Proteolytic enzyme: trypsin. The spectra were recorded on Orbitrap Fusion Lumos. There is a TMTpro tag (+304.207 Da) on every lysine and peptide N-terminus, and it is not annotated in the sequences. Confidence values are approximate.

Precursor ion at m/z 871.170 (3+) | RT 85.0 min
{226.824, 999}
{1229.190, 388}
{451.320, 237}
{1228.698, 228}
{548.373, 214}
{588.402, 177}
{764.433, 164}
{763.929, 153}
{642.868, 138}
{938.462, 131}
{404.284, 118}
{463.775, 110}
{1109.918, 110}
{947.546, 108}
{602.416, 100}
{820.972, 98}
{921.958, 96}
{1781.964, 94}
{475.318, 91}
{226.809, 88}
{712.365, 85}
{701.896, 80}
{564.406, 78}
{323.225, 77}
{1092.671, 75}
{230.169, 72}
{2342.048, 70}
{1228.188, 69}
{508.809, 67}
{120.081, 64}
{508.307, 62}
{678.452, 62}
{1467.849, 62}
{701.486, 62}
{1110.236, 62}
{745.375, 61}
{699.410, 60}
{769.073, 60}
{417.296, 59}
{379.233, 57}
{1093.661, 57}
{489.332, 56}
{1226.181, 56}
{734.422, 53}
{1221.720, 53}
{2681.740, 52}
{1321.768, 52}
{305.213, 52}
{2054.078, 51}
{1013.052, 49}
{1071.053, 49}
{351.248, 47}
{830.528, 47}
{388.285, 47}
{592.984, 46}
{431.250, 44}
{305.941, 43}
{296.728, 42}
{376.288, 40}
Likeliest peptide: VALIENAEFVEGSDKLLR
Reliability: near certain, 99%
Mods: only the fixed ones | Elemental formula: C105[13C]14H197N25[15N]4O35 | Theoretical neutral mass: 2610.4878 Da | Share of listed intensity explained: 17% | Cleavages seen: 9 of 17 | Measured neutral mass: 2610.488 Da
Ion assignments:
{226.824, 999} ?
{1229.190, 388} ?
{451.320, 237} ?
{1228.698, 228} ?
{548.373, 214} ?
{588.402, 177} b(3)
{764.433, 164} ?
{763.929, 153} ?
{642.868, 138} ?
{938.462, 131} ?
{404.284, 118} b(1)
{463.775, 110} ?
{1109.918, 110} ?
{947.546, 108} ?
{602.416, 100} ?
{820.972, 98} ?
{921.958, 96} ?
{1781.964, 94} y(13)
{475.318, 91} b(2)
{226.809, 88} ?
{712.365, 85} ?
{701.896, 80} ?
{564.406, 78} ?
{323.225, 77} ?
{1092.671, 75} y(7)
{230.169, 72} ?
{2342.048, 70} ?
{1228.188, 69} ?
{508.809, 67} ?
{120.081, 64} immonium F
{508.307, 62} ?
{678.452, 62} ?
{1467.849, 62} y(10)
{701.486, 62} b(4)
{1110.236, 62} ?
{745.375, 61} ?
{699.410, 60} ?
{769.073, 60} ?
{417.296, 59} y(4) 2+
{379.233, 57} ?
{1093.661, 57} ?
{489.332, 56} ?
{1226.181, 56} ?
{734.422, 53} y(10) 2+
{1221.720, 53} y(8)
{2681.740, 52} ?
{1321.768, 52} ?
{305.213, 52} cleaved tag
{2054.078, 51} ?
{1013.052, 49} ?
{1071.053, 49} ?
{351.248, 47} ?
{830.528, 47} b(5)
{388.285, 47} ?
{592.984, 46} ?
{431.250, 44} ?
{305.941, 43} ?
{296.728, 42} ?
{376.288, 40} a(1)